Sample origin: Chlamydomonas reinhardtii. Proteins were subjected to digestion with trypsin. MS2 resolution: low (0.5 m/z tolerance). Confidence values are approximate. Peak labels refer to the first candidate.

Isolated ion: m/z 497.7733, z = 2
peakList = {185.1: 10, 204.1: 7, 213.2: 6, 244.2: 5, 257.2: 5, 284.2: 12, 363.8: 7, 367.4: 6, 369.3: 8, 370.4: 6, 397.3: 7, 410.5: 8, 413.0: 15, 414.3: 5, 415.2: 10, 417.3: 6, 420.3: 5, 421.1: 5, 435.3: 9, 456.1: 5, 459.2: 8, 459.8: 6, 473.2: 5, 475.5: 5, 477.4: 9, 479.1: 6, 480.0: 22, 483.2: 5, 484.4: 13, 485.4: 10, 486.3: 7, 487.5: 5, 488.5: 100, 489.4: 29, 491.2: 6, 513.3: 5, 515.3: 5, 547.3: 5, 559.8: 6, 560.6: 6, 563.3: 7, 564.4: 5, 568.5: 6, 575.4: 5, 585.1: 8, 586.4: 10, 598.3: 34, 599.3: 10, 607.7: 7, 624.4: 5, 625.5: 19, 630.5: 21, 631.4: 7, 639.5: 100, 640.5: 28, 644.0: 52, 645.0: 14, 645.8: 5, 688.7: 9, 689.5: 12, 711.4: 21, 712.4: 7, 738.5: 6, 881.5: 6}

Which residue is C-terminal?
Residue: lysine (K).

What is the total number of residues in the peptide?
Residues: 8.

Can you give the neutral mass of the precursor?
Take the m/z, subtract 1.00728, multiply what remains by 2, and you get 993.532 Da.

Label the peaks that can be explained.
435.3 -> y3 +QC[Carbamidomethyl]K; 598.3 -> y4 +Y; 711.4 -> y5 +L; 413.0 -> y6^2+ +L; 881.5 -> y7 +G; 284.2 -> b3 +LGL; 397.3 -> b4 +L; 417.3 -> y3-18; 369.3 -> a4; 488.5 -> precursor-18^2+; 599.3 -> y4 isotope; 712.4 -> y5 isotope

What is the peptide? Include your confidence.
LGLLYQC[Carbamidomethyl]K - almost certain, 99%

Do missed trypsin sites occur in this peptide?
None.

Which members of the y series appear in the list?
y3, y4, y5, y6 and y7.